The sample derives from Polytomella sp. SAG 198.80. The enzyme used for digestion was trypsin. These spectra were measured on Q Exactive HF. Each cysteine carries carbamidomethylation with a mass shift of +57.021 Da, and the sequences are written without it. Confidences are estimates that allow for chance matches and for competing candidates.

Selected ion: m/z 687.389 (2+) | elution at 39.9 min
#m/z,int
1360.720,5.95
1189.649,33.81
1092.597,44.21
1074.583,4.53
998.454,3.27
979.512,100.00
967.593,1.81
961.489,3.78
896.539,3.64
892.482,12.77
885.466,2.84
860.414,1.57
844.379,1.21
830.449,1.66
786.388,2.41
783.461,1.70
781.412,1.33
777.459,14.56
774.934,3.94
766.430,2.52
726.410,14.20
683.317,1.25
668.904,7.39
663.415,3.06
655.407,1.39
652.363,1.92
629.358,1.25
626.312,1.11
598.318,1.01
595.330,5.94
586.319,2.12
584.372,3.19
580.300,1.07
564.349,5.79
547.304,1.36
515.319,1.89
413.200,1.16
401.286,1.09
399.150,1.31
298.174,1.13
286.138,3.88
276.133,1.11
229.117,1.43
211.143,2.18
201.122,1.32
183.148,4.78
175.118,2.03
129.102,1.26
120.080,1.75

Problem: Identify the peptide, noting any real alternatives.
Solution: IAPLSDNVYLLR, confident, 99%

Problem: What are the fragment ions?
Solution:
979.51 y8
1092.60 y9
1189.65 y10
777.46 y6
892.48 y7
595.33 y10++
564.35 y4
183.15 int PL-CO
1074.58 y9-H2O
663.42 y5
211.14 int PL
586.32 y10-H2O++
175.12 y1
201.12 int LS
413.20 int PLSD
298.17 int PLS
626.31 int PLSDNV
401.29 y3

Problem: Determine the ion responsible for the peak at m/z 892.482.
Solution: The ion observed at m/z 892.482 is y7. It represents the last 7 residues (DNVYLLR), charge 1+.

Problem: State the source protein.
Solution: proteasome endopeptidase complex (PPAR00522_LOCUS1389, A0A7S0UK46, Polytomella parva), residues 48 to 59.